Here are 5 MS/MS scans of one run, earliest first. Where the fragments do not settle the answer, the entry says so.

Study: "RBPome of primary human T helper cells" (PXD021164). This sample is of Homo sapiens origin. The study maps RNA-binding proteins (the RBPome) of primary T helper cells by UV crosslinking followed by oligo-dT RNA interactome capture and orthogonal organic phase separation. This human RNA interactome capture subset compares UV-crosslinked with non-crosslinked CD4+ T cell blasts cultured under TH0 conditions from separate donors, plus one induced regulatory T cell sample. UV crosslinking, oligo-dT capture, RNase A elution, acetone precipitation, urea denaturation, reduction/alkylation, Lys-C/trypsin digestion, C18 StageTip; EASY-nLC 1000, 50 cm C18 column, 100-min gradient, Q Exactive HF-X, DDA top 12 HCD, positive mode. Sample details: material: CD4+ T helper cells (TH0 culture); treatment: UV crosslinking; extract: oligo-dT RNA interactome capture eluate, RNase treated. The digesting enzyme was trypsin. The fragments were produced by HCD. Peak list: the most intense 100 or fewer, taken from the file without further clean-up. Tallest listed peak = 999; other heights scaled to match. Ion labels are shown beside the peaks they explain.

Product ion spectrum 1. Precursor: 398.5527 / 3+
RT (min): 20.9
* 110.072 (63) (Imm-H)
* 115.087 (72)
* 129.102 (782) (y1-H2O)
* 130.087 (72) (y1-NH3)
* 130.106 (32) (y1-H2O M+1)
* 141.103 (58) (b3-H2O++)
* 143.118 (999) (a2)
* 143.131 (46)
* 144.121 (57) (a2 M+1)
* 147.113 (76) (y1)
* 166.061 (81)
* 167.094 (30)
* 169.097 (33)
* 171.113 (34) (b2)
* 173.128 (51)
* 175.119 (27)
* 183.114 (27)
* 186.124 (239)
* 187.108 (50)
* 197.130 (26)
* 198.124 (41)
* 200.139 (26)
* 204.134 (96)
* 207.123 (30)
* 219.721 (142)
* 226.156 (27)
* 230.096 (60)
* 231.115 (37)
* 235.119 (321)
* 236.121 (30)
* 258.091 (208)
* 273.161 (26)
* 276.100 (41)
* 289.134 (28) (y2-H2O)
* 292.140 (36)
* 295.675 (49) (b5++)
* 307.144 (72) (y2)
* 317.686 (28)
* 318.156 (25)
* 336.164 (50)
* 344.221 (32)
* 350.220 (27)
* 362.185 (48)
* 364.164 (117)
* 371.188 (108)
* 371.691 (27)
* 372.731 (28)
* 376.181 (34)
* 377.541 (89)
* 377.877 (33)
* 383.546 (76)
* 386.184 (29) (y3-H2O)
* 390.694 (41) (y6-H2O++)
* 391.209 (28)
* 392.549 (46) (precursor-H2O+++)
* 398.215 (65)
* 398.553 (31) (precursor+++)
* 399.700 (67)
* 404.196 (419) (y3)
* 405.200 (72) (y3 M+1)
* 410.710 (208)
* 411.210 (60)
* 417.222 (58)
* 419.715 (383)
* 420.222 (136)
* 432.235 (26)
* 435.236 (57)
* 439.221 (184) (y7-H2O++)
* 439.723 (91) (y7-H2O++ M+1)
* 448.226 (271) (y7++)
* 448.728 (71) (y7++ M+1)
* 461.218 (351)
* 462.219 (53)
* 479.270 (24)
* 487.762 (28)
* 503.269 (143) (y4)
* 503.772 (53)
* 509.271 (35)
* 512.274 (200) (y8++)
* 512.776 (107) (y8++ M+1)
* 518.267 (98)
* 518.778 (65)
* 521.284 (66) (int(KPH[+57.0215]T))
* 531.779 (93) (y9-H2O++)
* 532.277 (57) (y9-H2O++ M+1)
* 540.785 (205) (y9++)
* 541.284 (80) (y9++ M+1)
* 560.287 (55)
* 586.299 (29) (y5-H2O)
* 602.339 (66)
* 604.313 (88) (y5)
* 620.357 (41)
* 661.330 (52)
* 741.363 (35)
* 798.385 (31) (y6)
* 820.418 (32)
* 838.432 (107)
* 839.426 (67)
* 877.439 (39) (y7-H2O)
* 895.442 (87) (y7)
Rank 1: IGKPH[+57.0215]TVPC[+57.0215]K
Confidence: 60%
Could also be: IGK[+57.0215]PHTVPC[+57.0215]K, probability 10%

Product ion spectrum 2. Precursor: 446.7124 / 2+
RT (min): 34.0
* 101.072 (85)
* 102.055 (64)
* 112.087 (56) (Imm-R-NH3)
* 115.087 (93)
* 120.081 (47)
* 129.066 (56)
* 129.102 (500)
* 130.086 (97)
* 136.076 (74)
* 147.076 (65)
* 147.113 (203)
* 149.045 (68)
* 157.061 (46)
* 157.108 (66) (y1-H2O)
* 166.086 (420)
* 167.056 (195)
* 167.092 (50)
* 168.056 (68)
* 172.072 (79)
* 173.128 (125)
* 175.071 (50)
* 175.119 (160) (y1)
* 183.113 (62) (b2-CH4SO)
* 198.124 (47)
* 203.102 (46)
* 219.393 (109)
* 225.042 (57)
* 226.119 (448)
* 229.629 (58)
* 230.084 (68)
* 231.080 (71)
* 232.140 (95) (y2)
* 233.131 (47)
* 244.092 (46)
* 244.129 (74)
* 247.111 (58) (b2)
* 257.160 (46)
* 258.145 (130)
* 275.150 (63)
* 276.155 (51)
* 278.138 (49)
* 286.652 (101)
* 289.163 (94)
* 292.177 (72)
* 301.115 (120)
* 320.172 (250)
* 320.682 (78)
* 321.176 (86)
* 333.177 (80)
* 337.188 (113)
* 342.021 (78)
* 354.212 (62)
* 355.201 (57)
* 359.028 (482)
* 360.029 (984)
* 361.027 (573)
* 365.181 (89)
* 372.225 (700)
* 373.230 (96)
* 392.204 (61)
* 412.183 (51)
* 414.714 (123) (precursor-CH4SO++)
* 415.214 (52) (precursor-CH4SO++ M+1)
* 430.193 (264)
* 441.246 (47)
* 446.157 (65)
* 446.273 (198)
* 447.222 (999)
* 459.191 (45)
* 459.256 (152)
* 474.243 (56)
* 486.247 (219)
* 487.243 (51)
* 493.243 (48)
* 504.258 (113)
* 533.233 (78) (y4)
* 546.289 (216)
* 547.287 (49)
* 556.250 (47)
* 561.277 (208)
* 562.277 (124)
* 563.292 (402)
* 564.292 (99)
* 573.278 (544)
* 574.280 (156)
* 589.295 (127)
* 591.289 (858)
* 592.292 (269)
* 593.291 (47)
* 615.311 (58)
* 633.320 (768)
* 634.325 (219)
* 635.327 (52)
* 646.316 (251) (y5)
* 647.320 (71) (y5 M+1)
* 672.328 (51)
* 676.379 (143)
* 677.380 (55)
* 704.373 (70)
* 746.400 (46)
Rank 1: VM[+15.9949]LE[+57.0215]DGR
Confidence: 20%
Could also be: VM[+15.9949]LED[+57.0215]GR, probability 20%

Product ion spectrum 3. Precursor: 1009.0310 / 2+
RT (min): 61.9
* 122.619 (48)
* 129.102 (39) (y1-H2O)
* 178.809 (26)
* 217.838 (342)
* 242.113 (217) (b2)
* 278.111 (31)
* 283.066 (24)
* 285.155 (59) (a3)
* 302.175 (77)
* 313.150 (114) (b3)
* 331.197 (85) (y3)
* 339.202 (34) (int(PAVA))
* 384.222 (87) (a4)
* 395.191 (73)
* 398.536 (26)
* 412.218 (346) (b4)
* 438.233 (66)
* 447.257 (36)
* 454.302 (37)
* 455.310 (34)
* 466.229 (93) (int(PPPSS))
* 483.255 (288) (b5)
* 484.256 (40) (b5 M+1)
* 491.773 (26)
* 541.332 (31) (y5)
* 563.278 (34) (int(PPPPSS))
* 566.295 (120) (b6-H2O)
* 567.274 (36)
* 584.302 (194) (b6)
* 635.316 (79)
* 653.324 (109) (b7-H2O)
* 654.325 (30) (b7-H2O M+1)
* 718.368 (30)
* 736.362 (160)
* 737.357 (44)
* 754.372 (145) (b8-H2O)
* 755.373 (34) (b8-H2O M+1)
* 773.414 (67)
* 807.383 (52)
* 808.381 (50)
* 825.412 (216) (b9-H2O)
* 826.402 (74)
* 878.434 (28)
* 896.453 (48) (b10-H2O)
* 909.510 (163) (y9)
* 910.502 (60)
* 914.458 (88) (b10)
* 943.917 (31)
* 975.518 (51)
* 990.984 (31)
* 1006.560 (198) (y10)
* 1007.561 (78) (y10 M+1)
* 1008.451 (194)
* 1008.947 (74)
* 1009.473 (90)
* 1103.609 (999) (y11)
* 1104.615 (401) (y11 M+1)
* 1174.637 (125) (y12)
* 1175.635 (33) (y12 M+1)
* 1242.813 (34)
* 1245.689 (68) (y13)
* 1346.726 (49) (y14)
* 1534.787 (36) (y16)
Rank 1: [+57.0215]-SPAVATSTAAPPPPSSPLPSK
Confidence: 45%
Could also be: -

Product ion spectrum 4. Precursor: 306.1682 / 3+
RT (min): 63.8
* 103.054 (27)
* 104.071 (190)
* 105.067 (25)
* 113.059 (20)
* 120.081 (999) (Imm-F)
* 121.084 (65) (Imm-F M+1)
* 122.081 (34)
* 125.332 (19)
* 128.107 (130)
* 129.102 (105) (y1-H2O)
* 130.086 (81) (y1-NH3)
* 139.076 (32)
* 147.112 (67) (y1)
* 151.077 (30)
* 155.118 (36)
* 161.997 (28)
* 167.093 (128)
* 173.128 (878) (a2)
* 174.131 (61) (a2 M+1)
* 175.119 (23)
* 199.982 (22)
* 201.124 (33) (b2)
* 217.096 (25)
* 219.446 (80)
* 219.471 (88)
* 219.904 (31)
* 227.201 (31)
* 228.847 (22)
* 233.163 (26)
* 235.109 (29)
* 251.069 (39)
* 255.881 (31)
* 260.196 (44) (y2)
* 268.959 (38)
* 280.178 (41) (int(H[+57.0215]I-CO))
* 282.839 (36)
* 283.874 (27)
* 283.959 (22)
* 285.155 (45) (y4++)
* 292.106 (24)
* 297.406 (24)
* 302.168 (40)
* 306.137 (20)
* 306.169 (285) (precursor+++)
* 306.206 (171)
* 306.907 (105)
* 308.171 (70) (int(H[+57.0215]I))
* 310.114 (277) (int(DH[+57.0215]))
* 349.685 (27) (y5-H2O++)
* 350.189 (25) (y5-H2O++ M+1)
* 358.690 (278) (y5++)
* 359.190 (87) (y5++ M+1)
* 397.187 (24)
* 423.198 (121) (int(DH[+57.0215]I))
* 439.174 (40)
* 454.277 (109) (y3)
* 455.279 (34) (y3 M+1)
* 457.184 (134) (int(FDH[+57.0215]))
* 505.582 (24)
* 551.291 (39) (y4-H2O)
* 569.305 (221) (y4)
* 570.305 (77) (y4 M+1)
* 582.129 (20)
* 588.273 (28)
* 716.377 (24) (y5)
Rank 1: SIFDH[+57.0215]IK
Confidence: 75%
Could also be: -

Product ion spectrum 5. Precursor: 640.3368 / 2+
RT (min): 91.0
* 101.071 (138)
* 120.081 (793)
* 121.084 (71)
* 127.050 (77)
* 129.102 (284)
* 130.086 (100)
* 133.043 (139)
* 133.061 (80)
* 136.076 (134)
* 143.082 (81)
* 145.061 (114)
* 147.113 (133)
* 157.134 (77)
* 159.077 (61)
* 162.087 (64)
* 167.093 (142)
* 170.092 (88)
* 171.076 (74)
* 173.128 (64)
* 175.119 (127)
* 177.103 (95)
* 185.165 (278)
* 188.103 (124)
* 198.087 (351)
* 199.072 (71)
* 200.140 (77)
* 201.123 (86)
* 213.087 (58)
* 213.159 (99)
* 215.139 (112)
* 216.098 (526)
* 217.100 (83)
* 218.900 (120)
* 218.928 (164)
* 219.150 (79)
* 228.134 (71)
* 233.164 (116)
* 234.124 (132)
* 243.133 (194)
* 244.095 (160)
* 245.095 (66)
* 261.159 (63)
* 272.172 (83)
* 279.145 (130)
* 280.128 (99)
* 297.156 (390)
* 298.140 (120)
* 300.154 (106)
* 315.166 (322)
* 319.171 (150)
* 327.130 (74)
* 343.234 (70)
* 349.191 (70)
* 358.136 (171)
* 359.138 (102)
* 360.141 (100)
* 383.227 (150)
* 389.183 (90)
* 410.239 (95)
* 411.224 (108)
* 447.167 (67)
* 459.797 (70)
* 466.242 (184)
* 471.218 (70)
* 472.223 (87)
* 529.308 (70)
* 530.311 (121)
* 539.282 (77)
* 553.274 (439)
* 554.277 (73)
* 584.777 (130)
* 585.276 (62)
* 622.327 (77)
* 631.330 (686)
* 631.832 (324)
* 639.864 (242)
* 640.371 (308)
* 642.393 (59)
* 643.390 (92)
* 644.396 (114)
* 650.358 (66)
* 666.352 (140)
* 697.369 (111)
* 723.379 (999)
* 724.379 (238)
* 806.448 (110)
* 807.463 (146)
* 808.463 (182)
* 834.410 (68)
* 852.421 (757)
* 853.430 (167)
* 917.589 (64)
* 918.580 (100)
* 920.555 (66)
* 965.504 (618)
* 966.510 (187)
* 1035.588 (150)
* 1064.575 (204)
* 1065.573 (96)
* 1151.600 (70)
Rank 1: no confident match